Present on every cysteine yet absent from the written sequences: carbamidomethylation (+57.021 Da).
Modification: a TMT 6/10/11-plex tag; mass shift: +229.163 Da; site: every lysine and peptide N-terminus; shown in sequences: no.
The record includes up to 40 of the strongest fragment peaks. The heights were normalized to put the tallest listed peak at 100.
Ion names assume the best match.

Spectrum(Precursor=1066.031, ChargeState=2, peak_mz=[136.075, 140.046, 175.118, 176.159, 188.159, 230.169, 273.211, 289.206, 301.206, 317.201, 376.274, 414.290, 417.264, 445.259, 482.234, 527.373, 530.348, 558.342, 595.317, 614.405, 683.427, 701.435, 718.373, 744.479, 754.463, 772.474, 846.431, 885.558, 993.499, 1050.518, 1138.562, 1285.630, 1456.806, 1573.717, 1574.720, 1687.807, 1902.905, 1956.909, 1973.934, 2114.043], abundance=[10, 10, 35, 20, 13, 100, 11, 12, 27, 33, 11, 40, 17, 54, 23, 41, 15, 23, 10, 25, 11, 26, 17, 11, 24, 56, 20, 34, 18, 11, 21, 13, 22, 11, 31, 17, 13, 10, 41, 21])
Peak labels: imm. Y = 136.075; y1 = 175.118; whole tag = 230.169; a1 = 289.206; b1 = 317.201; a2 = 417.264; b2 = 445.259; y4 = 482.234; a3 = 530.348; b3 = 558.342; y5 = 595.317; b4 = 718.373; b5 = 846.431; b6 = 993.499; b7 = 1050.518; y10 = 1138.562; y11 = 1285.630; y13 = 1573.717
Possible sequences:
- SQLCQFGCVNLIGSYR (confidence 99%)
Modified residues: only the fixed ones
Intensity explained: 46%
Bonds covered: 10 of 15
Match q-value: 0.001
Taxon: Nematostella vectensis
Measured neutral mass: 2130.047 Da
Peptide ends: one end was not made by the enzyme
Order not shown by the fragments: C8-L11, G13-Y15

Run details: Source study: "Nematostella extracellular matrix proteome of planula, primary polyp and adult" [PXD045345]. Sample: Nematostella vectensis. Sample details: material: decellularized mesoglea (extracellular matrix). Protease for the digest: trypsin. The mass spectrometer was Q Exactive.